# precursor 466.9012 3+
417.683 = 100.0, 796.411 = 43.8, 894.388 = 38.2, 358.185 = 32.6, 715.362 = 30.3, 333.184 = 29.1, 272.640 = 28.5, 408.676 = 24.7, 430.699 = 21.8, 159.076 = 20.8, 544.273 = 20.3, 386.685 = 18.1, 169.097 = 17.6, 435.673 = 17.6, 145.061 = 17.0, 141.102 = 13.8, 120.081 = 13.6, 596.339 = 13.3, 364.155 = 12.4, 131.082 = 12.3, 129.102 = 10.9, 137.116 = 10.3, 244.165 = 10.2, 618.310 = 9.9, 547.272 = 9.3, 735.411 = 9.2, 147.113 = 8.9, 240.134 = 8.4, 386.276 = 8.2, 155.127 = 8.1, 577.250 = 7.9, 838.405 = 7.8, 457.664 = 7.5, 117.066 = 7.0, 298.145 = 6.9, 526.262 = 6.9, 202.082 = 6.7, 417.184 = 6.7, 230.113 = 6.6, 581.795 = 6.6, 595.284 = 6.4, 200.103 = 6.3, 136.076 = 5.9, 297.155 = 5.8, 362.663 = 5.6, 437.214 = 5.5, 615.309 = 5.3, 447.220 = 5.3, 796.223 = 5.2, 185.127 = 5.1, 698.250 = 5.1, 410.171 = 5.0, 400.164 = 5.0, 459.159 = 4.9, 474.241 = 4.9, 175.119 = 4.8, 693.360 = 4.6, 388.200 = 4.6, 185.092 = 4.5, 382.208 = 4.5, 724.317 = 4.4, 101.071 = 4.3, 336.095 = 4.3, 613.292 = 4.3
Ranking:
* SAAPAAGSAPAAAEEK (0.99)
Mods: none
Monoisotopic mass: 1397.6787 Da
Precursor mass error: +2.2 ppm
Explained intensity: 20%
Cleavages seen: 8 of 15
Species: Homo sapiens
Order taken from the database: S1-A2, P4-G7, A12-E15
Fragment annotation: y1 147.113; y5 547.272; y6 618.310; y7 715.362; y7²⁺ 358.185; y9²⁺ 437.214; b2 159.076; b3 230.113; b7 526.262; b8 613.292; y1-H2O 129.102; b8-H2O 595.284; a2 131.082

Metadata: Sample source (organism): Homo sapiens. The sample: material: cells; strain: 143B.TK- and its rho0 derivative (mixed); method: SILAC labelling, Q Exactive; silac mix: rho0 cells versus parental 143B.TK- cells. Tandem mass spectra were obtained by HCD.